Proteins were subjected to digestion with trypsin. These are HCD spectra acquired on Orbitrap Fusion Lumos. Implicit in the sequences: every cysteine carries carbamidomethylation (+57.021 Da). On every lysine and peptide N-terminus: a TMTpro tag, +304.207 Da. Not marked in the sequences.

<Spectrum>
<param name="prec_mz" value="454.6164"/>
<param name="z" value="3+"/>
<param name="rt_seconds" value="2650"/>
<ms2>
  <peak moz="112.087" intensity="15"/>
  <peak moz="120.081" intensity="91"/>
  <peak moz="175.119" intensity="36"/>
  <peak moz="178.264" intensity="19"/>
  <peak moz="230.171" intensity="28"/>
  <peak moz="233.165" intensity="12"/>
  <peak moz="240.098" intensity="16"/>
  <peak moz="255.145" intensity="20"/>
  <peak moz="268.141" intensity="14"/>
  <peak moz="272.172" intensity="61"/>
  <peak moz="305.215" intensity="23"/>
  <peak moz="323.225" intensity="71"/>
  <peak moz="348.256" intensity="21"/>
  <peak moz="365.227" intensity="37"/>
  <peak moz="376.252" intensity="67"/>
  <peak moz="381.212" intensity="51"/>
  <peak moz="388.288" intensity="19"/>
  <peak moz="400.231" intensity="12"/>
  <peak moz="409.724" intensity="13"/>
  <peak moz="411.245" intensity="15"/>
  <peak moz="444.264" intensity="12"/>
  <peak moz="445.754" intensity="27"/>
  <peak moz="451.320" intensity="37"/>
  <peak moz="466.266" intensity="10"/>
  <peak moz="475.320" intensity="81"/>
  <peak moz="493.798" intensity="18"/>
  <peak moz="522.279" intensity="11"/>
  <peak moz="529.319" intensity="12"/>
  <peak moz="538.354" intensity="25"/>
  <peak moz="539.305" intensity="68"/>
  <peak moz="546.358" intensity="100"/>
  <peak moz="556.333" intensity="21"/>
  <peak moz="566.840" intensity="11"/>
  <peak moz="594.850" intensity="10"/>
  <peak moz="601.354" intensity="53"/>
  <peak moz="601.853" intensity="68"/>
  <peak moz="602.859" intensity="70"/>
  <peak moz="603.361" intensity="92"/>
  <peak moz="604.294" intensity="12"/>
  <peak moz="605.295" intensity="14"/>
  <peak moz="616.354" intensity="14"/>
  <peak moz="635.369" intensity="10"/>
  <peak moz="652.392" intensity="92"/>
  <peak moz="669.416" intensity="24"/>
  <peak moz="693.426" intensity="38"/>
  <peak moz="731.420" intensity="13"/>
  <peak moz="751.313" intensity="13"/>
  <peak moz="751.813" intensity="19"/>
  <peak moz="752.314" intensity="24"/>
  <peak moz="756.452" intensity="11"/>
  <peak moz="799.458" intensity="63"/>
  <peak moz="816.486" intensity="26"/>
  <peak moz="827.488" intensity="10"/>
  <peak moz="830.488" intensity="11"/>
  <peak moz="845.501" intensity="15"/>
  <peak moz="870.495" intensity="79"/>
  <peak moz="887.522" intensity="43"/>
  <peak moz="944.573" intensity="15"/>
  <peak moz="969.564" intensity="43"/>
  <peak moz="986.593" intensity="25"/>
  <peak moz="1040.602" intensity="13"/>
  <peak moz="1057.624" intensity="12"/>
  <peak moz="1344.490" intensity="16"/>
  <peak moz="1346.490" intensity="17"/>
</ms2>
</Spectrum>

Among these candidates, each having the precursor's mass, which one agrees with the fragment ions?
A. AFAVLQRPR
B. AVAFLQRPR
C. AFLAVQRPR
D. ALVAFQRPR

Final answer: B, AVAFLQRPR. Counting the matched b and y ions gives 8 for A, 13 for B, 6 for C and 6 for D.

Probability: 0.99
Annotation: R-NH3 immonium 112.09, F immonium 120.08, y1 175.12, y2-NH3 255.15, y2 272.17, intact tag 305.22, a1 348.26, b1 376.25, y6-NH3^2 400.23, y3-NH3 411.25, y7^2 444.26, b2 475.32, y8^2 493.80, y4-NH3 539.31, b3 546.36, y4 556.33, y5-NH3 652.39, y5 669.42, b4 693.43, y6-NH3 799.46, y6 816.49, y7-NH3 870.50, y7 887.52, y8-NH3 969.56, y8 986.59